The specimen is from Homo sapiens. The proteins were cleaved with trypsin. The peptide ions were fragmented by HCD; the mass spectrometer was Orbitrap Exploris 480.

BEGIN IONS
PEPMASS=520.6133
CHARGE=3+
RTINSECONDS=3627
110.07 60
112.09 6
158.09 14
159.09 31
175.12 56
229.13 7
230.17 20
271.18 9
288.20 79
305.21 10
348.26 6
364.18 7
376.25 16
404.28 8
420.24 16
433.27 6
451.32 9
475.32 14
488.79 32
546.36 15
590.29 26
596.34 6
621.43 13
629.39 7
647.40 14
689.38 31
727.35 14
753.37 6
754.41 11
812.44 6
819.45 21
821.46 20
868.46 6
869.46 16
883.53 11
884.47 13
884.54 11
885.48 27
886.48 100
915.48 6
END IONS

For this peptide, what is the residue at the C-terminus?
R, that is, arginine.

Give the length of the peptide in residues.
Peptide length = 11 residues.

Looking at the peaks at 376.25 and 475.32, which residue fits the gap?
Peak-to-peak difference 99.07; matches valine (V), residue mass 99.07.

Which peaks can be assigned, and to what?
175.12 is y1+; 590.29 is y5+; 727.35 is y6+; 364.18 is y6++; 376.25 is b1+; 475.32 is b2+; 546.36 is b3+; 647.40 is b4+; 158.09 is y1-NH3+; 629.39 is b4-H2O+; 348.26 is a1+; 110.07 is H immonium; 112.09 is R-NH3 immonium; 159.09 is W immonium; 305.21 is intact tag

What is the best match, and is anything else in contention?
#1 (tmtpro)-AVATWHANTER (99%)